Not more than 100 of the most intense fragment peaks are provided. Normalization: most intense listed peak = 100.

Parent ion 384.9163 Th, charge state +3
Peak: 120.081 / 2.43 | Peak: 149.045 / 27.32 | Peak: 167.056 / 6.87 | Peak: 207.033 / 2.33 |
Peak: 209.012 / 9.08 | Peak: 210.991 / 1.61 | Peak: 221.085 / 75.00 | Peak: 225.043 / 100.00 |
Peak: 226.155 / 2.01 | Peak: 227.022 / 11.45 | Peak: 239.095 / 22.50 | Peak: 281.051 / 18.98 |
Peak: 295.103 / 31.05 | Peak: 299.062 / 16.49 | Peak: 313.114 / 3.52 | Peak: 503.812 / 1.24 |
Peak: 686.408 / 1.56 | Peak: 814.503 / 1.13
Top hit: LPKKPSKLEL - 0.60
Fragment annotation: 686.408 [y6], 814.503 [y7]

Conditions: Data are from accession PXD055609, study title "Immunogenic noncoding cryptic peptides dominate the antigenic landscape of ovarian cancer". Sample from Homo sapiens. Sample details: clinical group: metastatic ovarian cancer; extract: HLA class I immunopeptidome. Was there a digestion step? No, the peptides were measured without protease treatment. Instrument = Orbitrap Eclipse; fragmentation = HCD.